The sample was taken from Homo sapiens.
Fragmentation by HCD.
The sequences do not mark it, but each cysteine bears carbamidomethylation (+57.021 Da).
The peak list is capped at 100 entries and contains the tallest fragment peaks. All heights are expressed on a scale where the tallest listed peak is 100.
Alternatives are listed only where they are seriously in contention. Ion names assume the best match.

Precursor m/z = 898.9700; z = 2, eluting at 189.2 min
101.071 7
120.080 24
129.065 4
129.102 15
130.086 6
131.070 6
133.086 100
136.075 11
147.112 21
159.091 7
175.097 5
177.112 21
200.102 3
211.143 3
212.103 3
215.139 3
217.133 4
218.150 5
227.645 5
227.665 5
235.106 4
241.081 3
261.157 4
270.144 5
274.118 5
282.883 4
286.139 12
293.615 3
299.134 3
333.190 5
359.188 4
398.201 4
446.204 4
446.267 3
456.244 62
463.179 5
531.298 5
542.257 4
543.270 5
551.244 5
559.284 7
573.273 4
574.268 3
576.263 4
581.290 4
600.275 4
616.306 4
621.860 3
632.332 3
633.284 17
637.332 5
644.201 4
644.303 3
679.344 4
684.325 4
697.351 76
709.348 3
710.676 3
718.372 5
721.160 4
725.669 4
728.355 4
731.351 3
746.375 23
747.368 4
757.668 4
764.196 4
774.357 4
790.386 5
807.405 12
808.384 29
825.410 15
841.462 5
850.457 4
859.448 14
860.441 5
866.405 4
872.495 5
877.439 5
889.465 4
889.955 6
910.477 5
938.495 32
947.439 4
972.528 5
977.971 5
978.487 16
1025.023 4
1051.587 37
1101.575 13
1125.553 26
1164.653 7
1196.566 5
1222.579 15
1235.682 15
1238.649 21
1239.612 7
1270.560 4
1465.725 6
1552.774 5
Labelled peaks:
* 147.112 = y1
* 359.188 = y3
* 456.244 = y4
* 543.270 = y5
* 697.351 = y7
* 825.410 = y8
* 938.495 = y9
* 1051.587 = y10
* 1164.653 = y11
* 1235.682 = y12
* 286.139 = b3
* 633.284 = b6
* 746.375 = b7
* 859.448 = b8
* 972.528 = b9
* 129.102 = y1-H2O
* 130.086 = y1-NH3
* 679.344 = y7-H2O
* 807.405 = y8-H2O
* 808.384 = y8-NH3
* 728.355 = b7-H2O
* 841.462 = b8-H2O
* 718.372 = a7
* 889.955 = parent-H2O++
* 463.179 = int DFEA
* 551.244 = int PGSPPD
* 101.071 = imm. Q
* 120.080 = imm. F
Top hit: GLDFEAILLQPGSPPDK (very strong)
Elemental formula: C82H129N19O26; Calculated mass: 1795.9356 Da; Error: -5.7 ppm; Backbone bonds with an ion: 11 of 16; Protein's organism: Homo sapiens; Measured neutral mass: 1795.925 Da; Order taken from the database: G1-D3, F4-E5, P11-G12, P15-D16